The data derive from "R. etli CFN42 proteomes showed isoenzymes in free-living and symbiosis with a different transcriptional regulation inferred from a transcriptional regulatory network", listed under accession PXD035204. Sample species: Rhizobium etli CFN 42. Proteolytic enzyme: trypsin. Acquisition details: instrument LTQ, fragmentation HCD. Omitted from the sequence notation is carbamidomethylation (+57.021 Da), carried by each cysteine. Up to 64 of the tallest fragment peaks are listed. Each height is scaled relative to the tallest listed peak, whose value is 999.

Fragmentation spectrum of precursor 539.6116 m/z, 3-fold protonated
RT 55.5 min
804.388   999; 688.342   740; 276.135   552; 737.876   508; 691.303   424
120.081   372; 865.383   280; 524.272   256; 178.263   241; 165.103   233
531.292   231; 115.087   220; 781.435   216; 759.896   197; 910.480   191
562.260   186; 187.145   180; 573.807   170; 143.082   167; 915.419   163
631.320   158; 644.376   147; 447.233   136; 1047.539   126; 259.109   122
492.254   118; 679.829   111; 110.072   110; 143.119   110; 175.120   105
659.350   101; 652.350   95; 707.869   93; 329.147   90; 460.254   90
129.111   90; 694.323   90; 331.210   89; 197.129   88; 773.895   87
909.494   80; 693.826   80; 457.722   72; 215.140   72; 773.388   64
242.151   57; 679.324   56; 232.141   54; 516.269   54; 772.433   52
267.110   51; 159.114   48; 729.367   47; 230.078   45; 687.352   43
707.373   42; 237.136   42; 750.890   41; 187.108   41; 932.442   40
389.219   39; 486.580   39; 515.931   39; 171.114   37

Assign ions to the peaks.
y1 175.120; y2 232.141; y3 331.210; y4 460.254; y5 531.292; y6 644.376; y7 781.435; y8 910.480; y9 1047.539; y9^2 524.272; y10^2 573.807; y11^2 631.320; y12^2 688.342; y13^2 737.876; y13^3 492.254; y14^2 773.388; y14^3 515.931; b2 143.082; b3 242.151; y8-17^2 447.233; y12-17^2 679.829; y13-17^2 729.367; a2 115.087; internal-AV-28 143.119; internal-AV 171.114; internal-ND 230.078; internal-VH 237.136; internal-HE 267.110; internal-VND 329.147; immonium H 110.072; y14^3 13C 516.269; y14^2 13C 773.895

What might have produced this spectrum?
1. AAVNDVHEHLAEVGR [confident]
Further peaks fit a co-eluting peptide: FQIEDGNTR (2+), giving b2 276.135; b3 389.219; y5 562.260; y6 691.303; y7 804.388; y8 932.442